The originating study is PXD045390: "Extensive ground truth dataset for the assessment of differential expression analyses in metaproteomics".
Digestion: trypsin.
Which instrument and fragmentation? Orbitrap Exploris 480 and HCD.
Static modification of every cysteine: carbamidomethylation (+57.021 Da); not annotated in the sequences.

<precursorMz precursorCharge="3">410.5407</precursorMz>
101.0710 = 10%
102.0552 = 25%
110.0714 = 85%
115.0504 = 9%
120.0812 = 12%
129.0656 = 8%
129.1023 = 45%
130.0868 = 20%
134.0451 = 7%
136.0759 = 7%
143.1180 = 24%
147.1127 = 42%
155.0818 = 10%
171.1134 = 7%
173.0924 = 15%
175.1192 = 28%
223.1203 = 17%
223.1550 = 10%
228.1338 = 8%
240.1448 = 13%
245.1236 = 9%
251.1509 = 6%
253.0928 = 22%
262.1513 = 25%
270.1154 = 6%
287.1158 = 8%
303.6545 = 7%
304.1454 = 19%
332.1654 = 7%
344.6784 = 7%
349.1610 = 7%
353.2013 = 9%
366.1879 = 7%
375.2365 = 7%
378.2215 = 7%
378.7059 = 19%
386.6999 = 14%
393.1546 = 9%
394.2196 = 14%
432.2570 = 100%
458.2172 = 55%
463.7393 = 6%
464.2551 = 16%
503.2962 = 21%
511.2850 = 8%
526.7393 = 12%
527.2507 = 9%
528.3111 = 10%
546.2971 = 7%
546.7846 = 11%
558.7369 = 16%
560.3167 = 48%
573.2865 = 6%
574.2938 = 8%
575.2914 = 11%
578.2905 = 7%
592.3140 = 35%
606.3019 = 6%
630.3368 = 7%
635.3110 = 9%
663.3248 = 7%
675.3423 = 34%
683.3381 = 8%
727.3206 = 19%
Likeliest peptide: M[+15.9949]RPGPN[+0.9840]GAGLSR (99%)
Calculated mass: 1228.5983 Da
Precursor mass error: +1.6 ppm
Explained intensity: 40%
Bonds covered: 9 of 11
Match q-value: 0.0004
Fragment ions: y1 (175.12), b2-CH4SO (240.14), y2-NH3 (245.12), y2 (262.15), b2-NH3 (287.12), b2 (304.15), y3 (375.24), y8++ (386.70), b4-CH4SO (394.22), y4 (432.26), b4 (458.22), y10++ (463.74), y5 (503.30), y6 (560.32), b6-CH4SO (606.30), b7-CH4SO (663.32), y7 (675.34), b7 (727.32)